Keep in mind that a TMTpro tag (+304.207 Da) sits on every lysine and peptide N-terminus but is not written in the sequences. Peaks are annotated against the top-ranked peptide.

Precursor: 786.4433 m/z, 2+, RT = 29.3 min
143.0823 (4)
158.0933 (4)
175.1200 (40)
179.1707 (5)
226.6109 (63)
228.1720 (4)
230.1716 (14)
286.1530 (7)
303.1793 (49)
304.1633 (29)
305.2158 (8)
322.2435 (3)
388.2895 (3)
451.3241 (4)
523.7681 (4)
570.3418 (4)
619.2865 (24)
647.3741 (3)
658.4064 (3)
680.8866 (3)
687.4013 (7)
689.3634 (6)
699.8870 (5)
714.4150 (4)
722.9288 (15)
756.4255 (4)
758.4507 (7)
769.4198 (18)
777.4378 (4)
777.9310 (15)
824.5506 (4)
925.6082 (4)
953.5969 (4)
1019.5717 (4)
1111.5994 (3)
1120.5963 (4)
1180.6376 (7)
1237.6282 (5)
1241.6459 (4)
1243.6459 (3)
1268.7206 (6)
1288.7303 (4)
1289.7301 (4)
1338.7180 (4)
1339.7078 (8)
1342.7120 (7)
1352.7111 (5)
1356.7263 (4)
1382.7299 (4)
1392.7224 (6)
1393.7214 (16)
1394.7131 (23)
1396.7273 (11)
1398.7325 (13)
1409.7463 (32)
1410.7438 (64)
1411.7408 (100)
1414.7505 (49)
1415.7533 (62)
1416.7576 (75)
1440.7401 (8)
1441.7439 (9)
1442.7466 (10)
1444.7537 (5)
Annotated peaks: 158.0933: y1-17 | 175.1200: y1 | 286.1530: y2-18 | 304.1633: y2 | 305.2158: cleaved tag | 570.3418: b4^2 | 619.2865: y4 | 777.4378: p-18^2 | 777.9310: p-17^2 | 824.5506: b2 | 925.6082: a3 | 953.5969: b3 | 1180.6376: y6 | 1268.7206: b5
Likeliest peptide: SKEWEER, 0.98
PTMs: only the fixed ones
Explained intensity: 17%
Bond coverage: 6 of 6
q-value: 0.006
Protein match: Coiled-coil domain-containing protein 9 (Ccdc9, Q8VC31)
Residues: 151-157
Order not fixed by the main ion series: none

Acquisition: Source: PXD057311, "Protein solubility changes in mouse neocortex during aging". The biological source of the sample is Mus musculus. Sample conditions: run type: fraction series; material: neocortex; fraction: basic pH fraction 64. The digest was prepared with trypsin. Peptides were fragmented with HCD and the spectra were recorded on Orbitrap Exploris 480.